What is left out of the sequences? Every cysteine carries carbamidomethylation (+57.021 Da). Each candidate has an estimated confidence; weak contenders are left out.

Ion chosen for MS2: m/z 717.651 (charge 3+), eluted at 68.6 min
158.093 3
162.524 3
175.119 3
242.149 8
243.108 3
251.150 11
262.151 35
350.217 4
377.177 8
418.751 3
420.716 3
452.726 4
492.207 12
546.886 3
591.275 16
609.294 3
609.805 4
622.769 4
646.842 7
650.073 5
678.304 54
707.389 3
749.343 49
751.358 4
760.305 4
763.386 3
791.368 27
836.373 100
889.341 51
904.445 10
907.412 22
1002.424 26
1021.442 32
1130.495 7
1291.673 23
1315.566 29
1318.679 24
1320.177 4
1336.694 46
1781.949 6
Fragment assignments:
y1 +R 175.119
y2 +S 262.151
y3 +D 377.177
y4 +D 492.207
y5 +V 591.275
y6 +S 678.304
y7 +A 749.343
y8 +S 836.373
y9 +A 907.412
y10 +N 1021.442
b2 +IH 251.150
b3 +V 350.217
b6 +S[Phospho]DQ 760.305
b7 +E 889.341
b8 +L 1002.424
b9 +Q 1130.495
b10++ +N 622.769
b11 +A 1315.566
y1-NH3 158.093
b7-H3PO4 791.368
b8-H3PO4 904.445
b8-H3PO4++ 452.726
b11-H3PO4++ 609.294
int(LQ) 242.149
int(QN) 243.108
Suggested sequence: IHVS[Phospho]DQELQNASASVDDSR
Conf.: 0.99
PTMs: phosphorylation on S4 | Matched intensity: 79% | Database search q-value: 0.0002 | Order not shown by the fragments: I1-H2, S4-Q6

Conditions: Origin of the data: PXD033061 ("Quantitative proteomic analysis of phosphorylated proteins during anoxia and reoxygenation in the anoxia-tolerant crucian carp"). Species: Carassius carassius. The study asks how protein phosphorylation in the brain and liver of the anoxia-tolerant crucian carp changes during anoxia and reoxygenation. Fish were kept 5 days in normoxia, 5 days in anoxia, or 5 days in anoxia followed by 1 day of reoxygenation, and phosphopeptides were quantified label-free. This deposit holds only brain runs. Recorded for this sample: material: brain; extract: phosphopeptides (TiO2 enrichment). The proteins were cleaved with trypsin. The instrument in this experiment was Q Exactive.